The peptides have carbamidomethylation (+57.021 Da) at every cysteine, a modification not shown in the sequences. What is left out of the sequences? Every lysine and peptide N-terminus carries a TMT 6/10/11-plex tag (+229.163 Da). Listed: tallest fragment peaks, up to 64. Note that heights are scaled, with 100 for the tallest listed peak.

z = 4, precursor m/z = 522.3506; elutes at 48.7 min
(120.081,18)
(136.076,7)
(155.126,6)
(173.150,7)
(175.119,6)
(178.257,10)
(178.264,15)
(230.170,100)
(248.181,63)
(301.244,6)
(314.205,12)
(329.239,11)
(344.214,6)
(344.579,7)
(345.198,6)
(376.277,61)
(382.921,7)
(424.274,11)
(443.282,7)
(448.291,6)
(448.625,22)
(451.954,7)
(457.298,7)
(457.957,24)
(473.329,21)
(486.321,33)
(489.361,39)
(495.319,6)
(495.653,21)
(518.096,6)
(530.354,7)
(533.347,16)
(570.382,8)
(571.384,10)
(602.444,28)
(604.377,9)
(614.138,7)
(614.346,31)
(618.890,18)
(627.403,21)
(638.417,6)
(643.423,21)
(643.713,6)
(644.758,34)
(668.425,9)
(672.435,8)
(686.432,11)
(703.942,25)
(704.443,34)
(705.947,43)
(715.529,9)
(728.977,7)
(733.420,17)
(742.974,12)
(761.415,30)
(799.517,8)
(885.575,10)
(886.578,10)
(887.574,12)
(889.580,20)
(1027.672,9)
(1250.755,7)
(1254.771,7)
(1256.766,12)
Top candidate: DKKPNTLLLK (confident, 99%)
Modifications: only the fixed ones | Elemental formula: C85[13C]16H176N18[15N]4O23 | Monoisotopic mass: 2085.3697 Da | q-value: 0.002 | Species: Cricetulus griseus | Neutral mass: 2085.373 Da | Residues whose order the peaks leave open: P4-N5
Fragment ions: 230.170 [whole tag], 345.198 [b1], 376.277 [y1], 424.274 [b5 3+], 457.298 [y6-NH3 2+], 457.957 [b6 3+], 489.361 [y2], 495.653 [b7 3+], 518.096 [prec-NH3 4+], 533.347 [b8 3+], 602.444 [y3], 686.432 [b6 2+], 715.529 [y4], 742.974 [b7 2+], 799.517 [b8 2+], 1027.672 [y7]

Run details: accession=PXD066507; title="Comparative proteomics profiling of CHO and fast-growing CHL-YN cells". The sample was sourced from Cricetulus griseus. Conditions of this sample: tmt channels: CHO-K1-IgG cells, CHL-YN-IgG cells, lung tissue (triplicates); fraction: 24. The protease used was trypsin. These are HCD spectra acquired on Orbitrap Fusion Lumos.